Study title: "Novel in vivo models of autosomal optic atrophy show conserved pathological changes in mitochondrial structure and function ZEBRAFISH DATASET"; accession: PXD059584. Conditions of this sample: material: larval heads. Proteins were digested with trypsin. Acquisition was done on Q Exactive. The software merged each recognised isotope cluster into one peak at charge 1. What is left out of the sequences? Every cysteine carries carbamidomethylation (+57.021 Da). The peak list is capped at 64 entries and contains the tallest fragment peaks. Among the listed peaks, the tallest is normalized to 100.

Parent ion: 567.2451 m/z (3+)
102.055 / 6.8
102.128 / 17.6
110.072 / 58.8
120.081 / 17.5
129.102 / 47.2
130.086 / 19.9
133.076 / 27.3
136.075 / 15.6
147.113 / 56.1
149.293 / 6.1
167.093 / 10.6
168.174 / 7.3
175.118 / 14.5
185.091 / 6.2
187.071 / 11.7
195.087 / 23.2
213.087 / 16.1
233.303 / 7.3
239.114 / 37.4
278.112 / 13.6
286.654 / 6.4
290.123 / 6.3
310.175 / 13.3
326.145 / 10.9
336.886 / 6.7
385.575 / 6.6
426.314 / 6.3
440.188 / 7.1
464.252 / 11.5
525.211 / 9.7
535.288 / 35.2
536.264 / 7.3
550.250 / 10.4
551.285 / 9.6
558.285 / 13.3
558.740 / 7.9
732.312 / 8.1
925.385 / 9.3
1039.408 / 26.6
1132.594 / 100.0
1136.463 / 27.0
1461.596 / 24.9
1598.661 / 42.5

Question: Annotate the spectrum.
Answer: {"147.11": "y1", "310.18": "y2", "464.25": "y4", "551.29": "y5", "1039.41": "y9", "1136.46": "y10", "1461.60": "y13", "1598.66": "y14", "239.11": "b2", "326.15": "b3", "129.10": "y1-H2O", "130.09": "y1-NH3", "185.09": "int PD-CO", "213.09": "int PD", "102.06": "immonium E", "110.07": "immonium H", "136.08": "immonium Y"}

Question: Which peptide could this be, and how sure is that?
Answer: THSTHPDEEDSGPYK
Certainty: near certain, 99%

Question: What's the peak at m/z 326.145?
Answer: The peak at m/z 326.145 belongs to b3, i.e. the first 3 residues (THS), charge 1+.

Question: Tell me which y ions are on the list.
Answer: y1, y2, y4, y5, y9, y10, y13 and y14.